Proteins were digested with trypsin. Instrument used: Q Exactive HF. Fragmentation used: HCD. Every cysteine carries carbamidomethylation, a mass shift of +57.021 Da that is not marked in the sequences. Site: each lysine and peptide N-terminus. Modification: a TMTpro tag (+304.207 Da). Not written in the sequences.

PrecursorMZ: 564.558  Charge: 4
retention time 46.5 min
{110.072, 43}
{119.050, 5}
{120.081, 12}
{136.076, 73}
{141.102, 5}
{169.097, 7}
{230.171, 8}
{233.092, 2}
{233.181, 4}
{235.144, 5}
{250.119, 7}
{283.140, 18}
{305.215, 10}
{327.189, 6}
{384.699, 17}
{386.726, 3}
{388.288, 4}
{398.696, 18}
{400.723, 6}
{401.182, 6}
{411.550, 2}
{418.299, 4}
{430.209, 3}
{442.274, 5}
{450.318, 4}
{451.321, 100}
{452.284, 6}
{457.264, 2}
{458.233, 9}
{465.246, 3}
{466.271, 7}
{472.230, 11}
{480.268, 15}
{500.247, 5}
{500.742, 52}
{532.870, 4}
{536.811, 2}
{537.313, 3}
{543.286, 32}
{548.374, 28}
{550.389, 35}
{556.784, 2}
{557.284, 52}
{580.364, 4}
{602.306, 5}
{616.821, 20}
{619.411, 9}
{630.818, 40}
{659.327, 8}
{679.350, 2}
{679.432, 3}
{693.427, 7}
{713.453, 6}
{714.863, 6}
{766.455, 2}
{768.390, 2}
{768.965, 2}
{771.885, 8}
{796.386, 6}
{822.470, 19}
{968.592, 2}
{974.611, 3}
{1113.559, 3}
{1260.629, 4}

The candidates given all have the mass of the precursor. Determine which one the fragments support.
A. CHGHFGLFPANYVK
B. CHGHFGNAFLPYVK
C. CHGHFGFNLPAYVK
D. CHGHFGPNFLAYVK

Option A.

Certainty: secure
Assigned peaks:
110.072,immonium H
120.081,immonium F
136.076,immonium Y
141.102,internal-PA-CO
169.097,internal-PA
283.140,internal-PAN
305.215,cleaved tag
398.696,b4^2
430.209,internal-FPAN
451.321,y1
465.246,b1
472.230,b5^2
500.742,b6^2
550.389,y2
557.284,b7^2
602.306,b2
630.818,b8^2
659.327,b3
679.350,b9^2
713.453,y3
714.863,b10^2
768.390,a4
771.885,b11^2
796.386,b4
1113.559,b7
1260.629,b8